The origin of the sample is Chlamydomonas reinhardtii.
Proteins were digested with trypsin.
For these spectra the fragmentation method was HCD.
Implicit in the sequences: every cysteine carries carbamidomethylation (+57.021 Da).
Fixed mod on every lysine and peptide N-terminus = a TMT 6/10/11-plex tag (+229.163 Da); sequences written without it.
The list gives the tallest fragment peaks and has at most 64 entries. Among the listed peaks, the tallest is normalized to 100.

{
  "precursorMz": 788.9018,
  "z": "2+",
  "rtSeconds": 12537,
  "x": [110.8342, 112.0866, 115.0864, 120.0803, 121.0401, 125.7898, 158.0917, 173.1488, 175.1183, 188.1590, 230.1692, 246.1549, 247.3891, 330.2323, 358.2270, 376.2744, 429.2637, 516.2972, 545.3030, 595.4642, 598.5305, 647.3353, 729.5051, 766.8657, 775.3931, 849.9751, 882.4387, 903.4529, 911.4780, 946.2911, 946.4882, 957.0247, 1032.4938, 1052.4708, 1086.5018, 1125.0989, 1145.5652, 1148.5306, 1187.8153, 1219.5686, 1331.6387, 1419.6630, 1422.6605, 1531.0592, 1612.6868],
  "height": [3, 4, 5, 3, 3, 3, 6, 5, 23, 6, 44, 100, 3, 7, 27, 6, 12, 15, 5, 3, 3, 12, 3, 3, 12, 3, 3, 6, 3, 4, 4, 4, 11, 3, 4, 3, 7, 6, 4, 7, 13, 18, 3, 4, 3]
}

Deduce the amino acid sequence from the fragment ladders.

Precursor (2+) at m/z 788.9018: neutral mass 1575.789 Da.

Stepping through the y ions from the C-terminus, beginning from water plus a proton (19.018):
y1 175.1183: +156.1005 = R
y2 246.1549: +71.0366 = A
y 545.3030: +299.1481 = a mass that would fit L/I + W
y 1148.5306: +603.2276 = a gap, not read here
y 1219.5686: +71.0380 = A
Step from the last y ion to MH+: 357.23 = Q with the terminal +229.16

b ions in order from the N-terminus, measured from a proton (1.007):
b1 358.2270: +357.2197 = Q with the terminal +229.16
b2 429.2637: +71.0367 = A
b3 516.2972: +87.0335 = S
b4 647.3353: +131.0381 = M
b5 775.3931: +128.0578 = Q
b6 903.4529: +128.0598 = Q
b7 1032.4938: +129.0409 = E
b 1331.6387: +299.1449 = a mass that would fit L/I + W
Mass difference, last b ion to MH+ minus H2O: 227.15 = a mass that would fit A + R

So far the sequence reads QASMQQE(299.1449 Da)AR, with masses in place of the unread parts.

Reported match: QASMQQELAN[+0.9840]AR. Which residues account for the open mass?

The gap of 299.1449 is LAN[+0.9840], calculated 299.148.
The peptide's calculated mass is 1575.788 Da.

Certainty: very high, 99%
Peaks accounted for: 112.0866 is R-NH3 immonium | 158.0917 is y_1-NH3 | 175.1183 is y_1 | 230.1692 is tag ion | 246.1549 is y_2 | 330.2323 is a_1 | 358.2270 is b_1 | 429.2637 is b_2 | 516.2972 is b_3 | 545.3030 is y_5 | 647.3353 is b_4 | 775.3931 is b_5 | 903.4529 is b_6 | 1032.4938 is b_7 | 1148.5306 is y_10 | 1219.5686 is y_11 | 1331.6387 is b_10